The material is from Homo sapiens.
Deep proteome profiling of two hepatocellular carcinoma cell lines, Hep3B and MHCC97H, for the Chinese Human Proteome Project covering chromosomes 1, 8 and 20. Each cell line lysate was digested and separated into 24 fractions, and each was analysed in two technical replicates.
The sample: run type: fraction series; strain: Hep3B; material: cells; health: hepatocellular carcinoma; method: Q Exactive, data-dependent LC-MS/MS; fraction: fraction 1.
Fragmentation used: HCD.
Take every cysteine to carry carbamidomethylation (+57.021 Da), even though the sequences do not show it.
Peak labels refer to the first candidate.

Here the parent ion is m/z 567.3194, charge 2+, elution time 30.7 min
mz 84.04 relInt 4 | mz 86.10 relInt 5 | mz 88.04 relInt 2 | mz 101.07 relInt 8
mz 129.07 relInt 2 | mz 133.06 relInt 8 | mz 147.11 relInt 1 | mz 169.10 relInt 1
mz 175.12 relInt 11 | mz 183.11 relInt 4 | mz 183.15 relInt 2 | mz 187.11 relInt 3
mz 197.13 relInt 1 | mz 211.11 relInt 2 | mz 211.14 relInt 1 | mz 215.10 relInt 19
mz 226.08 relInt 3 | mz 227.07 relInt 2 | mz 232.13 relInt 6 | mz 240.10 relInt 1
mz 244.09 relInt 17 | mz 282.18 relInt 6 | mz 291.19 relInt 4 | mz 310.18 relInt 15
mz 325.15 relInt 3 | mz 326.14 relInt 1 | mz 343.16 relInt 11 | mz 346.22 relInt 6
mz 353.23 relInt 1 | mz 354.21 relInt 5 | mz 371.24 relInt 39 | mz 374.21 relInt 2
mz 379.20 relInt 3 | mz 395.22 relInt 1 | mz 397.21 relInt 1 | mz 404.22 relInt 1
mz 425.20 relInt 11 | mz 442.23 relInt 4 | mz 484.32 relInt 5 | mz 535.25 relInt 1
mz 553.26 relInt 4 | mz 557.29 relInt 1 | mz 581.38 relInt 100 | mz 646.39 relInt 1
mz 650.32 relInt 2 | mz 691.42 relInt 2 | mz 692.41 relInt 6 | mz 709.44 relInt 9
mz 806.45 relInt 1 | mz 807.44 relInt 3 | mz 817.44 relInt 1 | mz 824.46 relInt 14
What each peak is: {"y1 +R": 175.12, "y3 +PV": 371.24, "y4 +L": 484.32, "y5 +P": 581.38, "y5(2+)": 291.19, "y6 +Q": 709.44, "y7 +D": 824.46, "b2 +(pyro)-QV": 211.11, "b3 +V": 310.18, "b4 +D": 425.20, "b5 +Q": 553.26, "b6 +P": 650.32, "y3-H2O": 353.23, "y3-NH3": 354.21, "y6-NH3": 692.41, "y7-H2O": 806.45, "y7-NH3": 807.44, "y7-NH3(2+)": 404.22, "b5-H2O": 535.25, "a1": 84.04, "a2": 183.11, "a3": 282.18, "a4": 397.21, "internal PL-CO": 183.15, "internal VD-CO": 187.11, "internal PV": 197.13, "internal PL": 211.14, "internal VD": 215.10, "internal DQ": 244.09, "internal VDQ": 343.16, "internal VVDQ": 442.23, "Imm-L/I": 86.10, "Imm-D": 88.04, "Imm-Q": 101.07}
Candidate: (pyro)-QVVDQPLPVR (near certain)
Chemical formula: C51H84N14O15 | Calculated mass: 1132.6241 Da | From protein: Fatty acid synthase (FASN, P49327) | Species: Homo sapiens | Precursor neutral mass: 1132.624 Da | Residues whose order the peaks leave open: Q1-V2, P8-V9